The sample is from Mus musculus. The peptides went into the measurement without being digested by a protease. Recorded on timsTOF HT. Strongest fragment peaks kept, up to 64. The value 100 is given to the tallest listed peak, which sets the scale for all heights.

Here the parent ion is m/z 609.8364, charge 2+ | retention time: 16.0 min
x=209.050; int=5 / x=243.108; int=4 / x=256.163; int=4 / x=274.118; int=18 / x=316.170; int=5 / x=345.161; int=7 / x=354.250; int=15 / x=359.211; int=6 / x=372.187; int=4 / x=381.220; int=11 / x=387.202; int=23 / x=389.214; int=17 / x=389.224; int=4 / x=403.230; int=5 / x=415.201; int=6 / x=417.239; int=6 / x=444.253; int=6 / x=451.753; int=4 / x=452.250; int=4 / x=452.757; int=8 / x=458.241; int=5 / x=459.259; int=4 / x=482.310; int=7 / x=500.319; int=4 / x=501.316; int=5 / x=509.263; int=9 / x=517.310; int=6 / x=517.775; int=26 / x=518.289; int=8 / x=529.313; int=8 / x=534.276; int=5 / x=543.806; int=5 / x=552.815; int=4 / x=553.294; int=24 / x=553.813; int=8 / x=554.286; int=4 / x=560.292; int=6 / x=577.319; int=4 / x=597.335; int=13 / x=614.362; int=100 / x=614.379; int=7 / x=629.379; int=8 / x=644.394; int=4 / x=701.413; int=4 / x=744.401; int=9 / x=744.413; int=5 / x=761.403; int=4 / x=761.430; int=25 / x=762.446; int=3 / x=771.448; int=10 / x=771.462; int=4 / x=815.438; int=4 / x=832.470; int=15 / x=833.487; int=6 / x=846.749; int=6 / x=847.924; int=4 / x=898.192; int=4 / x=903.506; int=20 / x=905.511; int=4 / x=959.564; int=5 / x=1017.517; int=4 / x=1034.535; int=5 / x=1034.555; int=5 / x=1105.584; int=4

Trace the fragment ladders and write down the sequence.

Precursor m/z 609.8364, charge 2+, neutral mass 1217.658 Da.

y fragments, read from the C-terminus, starting with one water and one proton (19.018):
y 389.214: +370.196 = a gap, not read here
y 517.310: +128.096 = K
y 614.362: +97.052 = P
y 761.430: +147.068 = F
y 832.470: +71.040 = A
y 903.506: +71.036 = A
y 1034.555: +131.049 = M
y 1105.584: +71.029 = A
Taking the last y ion from MH+ leaves 113.08 = L/I

Reading the b ions from the N-terminus, with a proton (1.007) as the start:
b 316.170: +315.163 = a gap, not read here
b 387.202: +71.032 = A
b 458.241: +71.039 = A

These steps get as far as LAMAAFPK{370.196}, leaving the gaps open. Each L may be isoleucine.

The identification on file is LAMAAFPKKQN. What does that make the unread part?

370.196 Da is KQN, whose residues add up to 370.196.
Its calculated mass is 1217.659 Da, and the precursor gives 1217.658.

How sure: secure
Interpreted peaks:
m/z 389.214: y3
m/z 517.310: y4
m/z 614.362: y5
m/z 761.430: y6
m/z 381.220: y6++
m/z 832.470: y7
m/z 903.506: y8
m/z 452.250: y8++
m/z 1034.555: y9
m/z 517.775: y9++
m/z 1105.584: y10
m/z 553.294: y10++
m/z 316.170: b3
m/z 387.202: b4
m/z 458.241: b5
m/z 543.806: b10++
m/z 243.108: y2-H2O
m/z 372.187: y3-NH3
m/z 597.335: y5-NH3
m/z 744.401: y6-NH3
m/z 815.438: y7-NH3
m/z 1017.517: y9-NH3
m/z 509.263: y9-NH3++
m/z 359.211: a4
m/z 345.161: AMAA internal
m/z 354.250: PKK internal
m/z 482.310: PKKQ internal
m/z 501.316: FPKK internal